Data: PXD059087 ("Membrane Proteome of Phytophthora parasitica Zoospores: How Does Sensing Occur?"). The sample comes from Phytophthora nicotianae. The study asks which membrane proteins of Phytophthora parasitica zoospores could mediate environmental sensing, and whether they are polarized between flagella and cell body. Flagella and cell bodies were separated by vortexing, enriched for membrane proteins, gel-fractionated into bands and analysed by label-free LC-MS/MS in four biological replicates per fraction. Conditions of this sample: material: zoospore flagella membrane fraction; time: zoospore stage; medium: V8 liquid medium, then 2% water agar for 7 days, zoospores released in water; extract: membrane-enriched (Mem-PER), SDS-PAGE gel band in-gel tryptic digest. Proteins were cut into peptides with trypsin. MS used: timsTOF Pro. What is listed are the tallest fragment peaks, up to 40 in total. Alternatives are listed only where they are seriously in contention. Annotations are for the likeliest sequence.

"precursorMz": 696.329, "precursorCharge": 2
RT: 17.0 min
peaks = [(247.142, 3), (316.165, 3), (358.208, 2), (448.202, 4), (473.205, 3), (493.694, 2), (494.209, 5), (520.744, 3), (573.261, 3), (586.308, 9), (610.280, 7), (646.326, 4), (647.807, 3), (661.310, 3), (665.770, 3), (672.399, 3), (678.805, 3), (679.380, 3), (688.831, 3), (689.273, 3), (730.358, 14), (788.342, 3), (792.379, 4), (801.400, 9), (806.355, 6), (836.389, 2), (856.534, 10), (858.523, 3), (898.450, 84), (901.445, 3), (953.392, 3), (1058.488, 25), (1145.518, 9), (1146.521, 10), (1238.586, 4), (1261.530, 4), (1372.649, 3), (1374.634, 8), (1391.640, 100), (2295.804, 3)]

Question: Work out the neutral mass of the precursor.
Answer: From (m/z − 1.00728) × 2 we get 1390.643 Da.

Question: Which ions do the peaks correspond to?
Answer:
  247.142 b(2)
  316.165 b(3)-H2O
  358.208 y(3)
  494.209 b(4)
  520.744 y(10)-H2O²⁺
  573.261 y(11)²⁺
  586.308 y(5)
  730.358 y(7)
  788.342 b(8)-H2O
  801.400 y(8)
  806.355 b(8)
  898.450 y(9)
  1058.488 y(10)
  1145.518 y(11)
  1146.521 y(11) iso1

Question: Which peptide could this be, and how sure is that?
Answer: VFSC[Carbamidomethyl]PAGSPMNPK
Probability: 99%